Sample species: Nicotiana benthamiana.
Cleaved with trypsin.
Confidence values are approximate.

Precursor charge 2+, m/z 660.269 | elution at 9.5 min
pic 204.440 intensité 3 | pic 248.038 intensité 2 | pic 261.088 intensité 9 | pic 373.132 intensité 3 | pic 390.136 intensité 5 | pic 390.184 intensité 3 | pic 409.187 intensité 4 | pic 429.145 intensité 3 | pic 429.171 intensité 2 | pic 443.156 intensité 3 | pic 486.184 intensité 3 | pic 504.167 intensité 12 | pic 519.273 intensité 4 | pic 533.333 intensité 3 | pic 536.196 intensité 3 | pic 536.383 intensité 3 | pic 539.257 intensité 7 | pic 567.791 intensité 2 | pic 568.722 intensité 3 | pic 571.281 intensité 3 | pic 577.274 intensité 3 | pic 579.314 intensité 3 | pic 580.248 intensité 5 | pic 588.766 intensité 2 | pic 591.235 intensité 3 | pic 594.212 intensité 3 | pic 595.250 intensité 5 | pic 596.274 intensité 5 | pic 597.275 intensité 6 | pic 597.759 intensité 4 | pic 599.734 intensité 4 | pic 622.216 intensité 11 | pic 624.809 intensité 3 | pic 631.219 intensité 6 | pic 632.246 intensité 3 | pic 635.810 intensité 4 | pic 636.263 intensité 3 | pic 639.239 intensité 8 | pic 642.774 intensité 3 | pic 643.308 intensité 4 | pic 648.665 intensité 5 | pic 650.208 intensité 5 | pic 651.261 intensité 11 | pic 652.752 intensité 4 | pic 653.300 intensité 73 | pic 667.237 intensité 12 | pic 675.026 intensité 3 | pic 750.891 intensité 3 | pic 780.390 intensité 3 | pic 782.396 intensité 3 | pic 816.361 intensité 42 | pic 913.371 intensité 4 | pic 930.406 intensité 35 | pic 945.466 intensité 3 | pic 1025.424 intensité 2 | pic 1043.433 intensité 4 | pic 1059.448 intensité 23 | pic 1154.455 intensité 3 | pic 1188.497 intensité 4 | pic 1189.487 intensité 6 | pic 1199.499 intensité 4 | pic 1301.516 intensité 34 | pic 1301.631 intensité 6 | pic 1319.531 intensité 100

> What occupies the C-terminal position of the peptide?
Arginine [R].

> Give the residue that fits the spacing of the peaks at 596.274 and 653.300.
The spacing of 57.026 matches glycine (G), whose residue mass is 57.021.

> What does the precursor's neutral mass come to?
The expression (m/z − 1.00728) × 2 evaluates to 1318.523 Da.

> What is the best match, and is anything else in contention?
MEENYGGSYNR (0.99)

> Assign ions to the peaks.
261.088 [b2]; 373.132 [internal EEN]; 390.136 [b3]; 504.167 [b4]; 536.196 [internal EENY]; 539.257 [y4]; 596.274 [y5]; 636.263 [y6-NH3]; 639.239 [a5]; 650.208 [b5-NH3]; 651.261 [prec-H2O++]; 653.300 [y6]; 667.237 [b5]; 816.361 [y7]; 913.371 [y8-NH3]; 930.406 [y8]; 1059.448 [y9]; 1188.497 [y10]; 1319.531 [prec]

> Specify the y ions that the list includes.
y4, y5, y6, y7, y8, y9 and y10.

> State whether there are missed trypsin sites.
None present.